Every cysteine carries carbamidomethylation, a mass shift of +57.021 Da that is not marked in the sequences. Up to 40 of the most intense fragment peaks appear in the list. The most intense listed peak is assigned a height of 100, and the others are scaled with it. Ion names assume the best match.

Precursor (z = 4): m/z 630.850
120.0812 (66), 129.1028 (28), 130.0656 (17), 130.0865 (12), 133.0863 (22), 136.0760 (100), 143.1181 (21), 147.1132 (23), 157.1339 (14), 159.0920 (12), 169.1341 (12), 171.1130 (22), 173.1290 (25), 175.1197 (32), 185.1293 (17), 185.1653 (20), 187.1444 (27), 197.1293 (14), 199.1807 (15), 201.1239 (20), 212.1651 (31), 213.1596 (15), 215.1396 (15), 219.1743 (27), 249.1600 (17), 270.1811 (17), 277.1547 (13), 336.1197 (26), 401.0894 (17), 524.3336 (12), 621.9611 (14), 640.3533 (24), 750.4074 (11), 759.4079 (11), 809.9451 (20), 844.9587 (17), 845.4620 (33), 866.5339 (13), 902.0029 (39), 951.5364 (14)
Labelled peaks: y1 at 175.12; y5 at 640.35; y7 at 866.53; y13^2+ at 759.41; y14^2+ at 809.95; y15^2+ at 845.46; y16^2+ at 902.00; y17^2+ at 951.54; b3 at 336.12; y13-18^2+ at 750.41; int. AVV at 270.18; Y immonium at 136.08
Candidates:
1. GDYLAVVLATQ(+0.98)GHTQVLIHQLSR, probability 50%
2. GDYLAVVLATQGHTQ(+0.98)VLIHQLSR, probability 40%
Source protein: Ribosome biogenesis protein BOP1 (BOP1, Q14137)
Position in protein: 546-568
Neutral mass: 2519.371 Da

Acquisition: Organism of origin: Homo sapiens. HEK293 protein digest; peptides focused on 7 cm IPG strips (pH 3-10 linear or other gradients), strips cut into pieces, peptides eluted and analysed by LC-MS/MS on a Q Exactive. Conditions of this sample: run type: fraction series; strain: HEK293; material: cells; dose: 250 µg peptide; fraction: 06. Peptides were generated by digestion with trypsin. The method of fragmentation was HCD.